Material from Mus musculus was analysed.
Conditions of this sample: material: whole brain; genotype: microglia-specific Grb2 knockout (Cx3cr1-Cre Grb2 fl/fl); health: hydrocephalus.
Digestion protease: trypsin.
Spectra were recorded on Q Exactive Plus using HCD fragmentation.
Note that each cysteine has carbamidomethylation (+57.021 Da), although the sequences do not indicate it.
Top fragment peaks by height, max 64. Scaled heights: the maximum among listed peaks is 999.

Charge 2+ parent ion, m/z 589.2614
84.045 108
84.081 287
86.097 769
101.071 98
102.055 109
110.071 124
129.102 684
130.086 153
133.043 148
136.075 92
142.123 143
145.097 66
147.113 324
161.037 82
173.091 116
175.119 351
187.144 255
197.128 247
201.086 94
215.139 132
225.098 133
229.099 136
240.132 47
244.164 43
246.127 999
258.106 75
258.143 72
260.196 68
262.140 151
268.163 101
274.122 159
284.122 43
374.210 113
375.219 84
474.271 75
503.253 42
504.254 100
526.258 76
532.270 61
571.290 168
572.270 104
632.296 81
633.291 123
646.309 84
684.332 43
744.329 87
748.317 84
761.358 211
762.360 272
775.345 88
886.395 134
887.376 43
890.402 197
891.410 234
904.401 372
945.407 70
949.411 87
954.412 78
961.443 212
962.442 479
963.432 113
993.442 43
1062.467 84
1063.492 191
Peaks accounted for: imm. E-H2O 84.05; imm. K-NH3 84.08; imm. L/I 86.10; imm. E 102.06; y1-H2O 129.10; y1-NH3 130.09; a1 133.04; y1 147.11; a2 246.13; y2 262.14; b2 274.12; y5 532.27; y6 646.31; y7 775.35; y8-H2O 886.40; y8-NH3 887.38; y8 904.40
Peptide: CLEENNGVDK (about even); else CIEENNGVDK (about even)
I/L variants: identical fragment masses.
Measured neutral mass: 1176.508 Da